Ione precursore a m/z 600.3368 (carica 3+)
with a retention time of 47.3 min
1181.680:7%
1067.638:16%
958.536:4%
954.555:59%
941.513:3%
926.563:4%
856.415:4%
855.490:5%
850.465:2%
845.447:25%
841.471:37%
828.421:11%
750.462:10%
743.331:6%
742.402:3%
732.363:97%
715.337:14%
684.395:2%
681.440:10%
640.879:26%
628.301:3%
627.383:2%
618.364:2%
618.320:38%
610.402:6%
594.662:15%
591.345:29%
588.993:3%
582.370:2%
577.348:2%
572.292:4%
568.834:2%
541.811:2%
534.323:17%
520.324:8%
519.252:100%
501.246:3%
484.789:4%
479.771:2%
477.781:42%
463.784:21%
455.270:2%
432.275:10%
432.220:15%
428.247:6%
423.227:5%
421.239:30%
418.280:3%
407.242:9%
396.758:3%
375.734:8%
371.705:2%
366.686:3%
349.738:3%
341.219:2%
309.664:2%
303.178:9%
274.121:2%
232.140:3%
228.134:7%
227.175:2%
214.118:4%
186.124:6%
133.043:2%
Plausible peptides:
#1 VGLRLAAC[+57.0215]LLNVSEAGR (prob. 0.99)
Theoretical neutral mass: 1797.9883 Da
Precursor mass error: +0.1 ppm
Share of listed intensity explained: 84%
Cleavages seen: 11 of 16
Residues whose order the peaks leave open: G2-A6, G16-R17
Interpreted peaks:
133.043  imm C(cam)
186.124  NV-CO internal
214.118  NV internal
227.175  LL internal
228.134  LN internal
232.140  y2
274.121  C[+57.0215]L internal
303.178  y3
309.664  y6²⁺
341.219  LLN internal
366.686  y7²⁺
421.239  b8²⁺
423.227  y8²⁺
432.220  y4
477.781  b9²⁺
479.771  y9²⁺
501.246  y5-H2O
519.252  y5
534.323  b10²⁺
591.345  b11²⁺
594.662  precursor-NH3³⁺
610.402  b6
618.320  y6
640.879  b12²⁺
681.440  b7
684.395  b13²⁺
715.337  y7-NH3
732.363  y7
828.421  y8-NH3
841.471  b8
845.447  y8
850.465  y16²⁺
926.563  a9
941.513  y9-NH3
954.555  b9
958.536  y9
1067.638  b10
1181.680  b11

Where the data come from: Sample details: run type: standard. The data were collected using HCD fragmentation. No biological sample was used; the peptides were synthesised.